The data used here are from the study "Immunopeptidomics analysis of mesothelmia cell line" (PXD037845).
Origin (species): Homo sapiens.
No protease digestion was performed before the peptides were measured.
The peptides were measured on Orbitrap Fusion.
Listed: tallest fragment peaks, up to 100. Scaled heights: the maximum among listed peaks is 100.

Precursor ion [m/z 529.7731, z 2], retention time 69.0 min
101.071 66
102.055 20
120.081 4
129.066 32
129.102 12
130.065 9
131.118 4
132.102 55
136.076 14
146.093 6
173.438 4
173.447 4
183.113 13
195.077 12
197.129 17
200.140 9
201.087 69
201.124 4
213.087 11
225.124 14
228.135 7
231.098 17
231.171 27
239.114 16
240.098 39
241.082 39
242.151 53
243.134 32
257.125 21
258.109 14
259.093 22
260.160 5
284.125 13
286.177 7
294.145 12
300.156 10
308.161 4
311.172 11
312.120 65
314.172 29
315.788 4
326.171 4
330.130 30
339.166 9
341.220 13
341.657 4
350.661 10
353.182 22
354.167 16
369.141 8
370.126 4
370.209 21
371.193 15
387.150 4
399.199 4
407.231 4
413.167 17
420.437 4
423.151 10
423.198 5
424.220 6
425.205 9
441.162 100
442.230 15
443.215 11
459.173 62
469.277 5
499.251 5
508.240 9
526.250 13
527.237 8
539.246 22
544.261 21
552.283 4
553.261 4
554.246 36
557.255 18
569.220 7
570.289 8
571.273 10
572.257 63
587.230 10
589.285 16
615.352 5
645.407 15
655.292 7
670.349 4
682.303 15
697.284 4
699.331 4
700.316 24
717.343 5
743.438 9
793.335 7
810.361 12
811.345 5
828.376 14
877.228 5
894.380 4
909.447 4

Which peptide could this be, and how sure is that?
EEAELQQVL
Confidence in the match: very high
Other candidates: none

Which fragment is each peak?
[(101.071, "imm Q"), (102.055, "a1"), (132.102, "y1"), (231.098, "a2"), (231.171, "y2"), (241.082, "b2-H2O"), (259.093, "b2"), (312.120, "b3-H2O"), (314.172, "AEL internal"), (330.130, "b3"), (341.220, "y3-H2O"), (353.182, "ELQ-H2O internal"), (370.209, "LQQ internal"), (371.193, "ELQ internal"), (441.162, "b4-H2O"), (442.230, "AELQ internal"), (443.215, "EAEL internal"), (459.173, "b4"), (469.277, "y4-H2O"), (499.251, "ELQQ internal"), (544.261, "a5"), (554.246, "b5-H2O"), (572.257, "b5"), (682.303, "b6-H2O"), (700.316, "b6"), (810.361, "b7-H2O"), (811.345, "b7-NH3"), (828.376, "b7")]